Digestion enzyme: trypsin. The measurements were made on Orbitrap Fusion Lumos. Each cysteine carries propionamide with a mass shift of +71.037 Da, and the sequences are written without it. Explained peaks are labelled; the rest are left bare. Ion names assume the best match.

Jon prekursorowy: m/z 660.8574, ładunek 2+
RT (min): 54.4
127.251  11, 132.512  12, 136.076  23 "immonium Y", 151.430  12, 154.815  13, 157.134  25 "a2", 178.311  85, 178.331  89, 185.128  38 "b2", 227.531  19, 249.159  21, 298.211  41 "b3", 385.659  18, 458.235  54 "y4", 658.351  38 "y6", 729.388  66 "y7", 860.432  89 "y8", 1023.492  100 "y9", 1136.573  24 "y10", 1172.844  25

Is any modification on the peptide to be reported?
No modifications to list.

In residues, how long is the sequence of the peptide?
Length: 12 residues.

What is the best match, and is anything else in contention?
ALIYMASLPEGR (confidence 99%)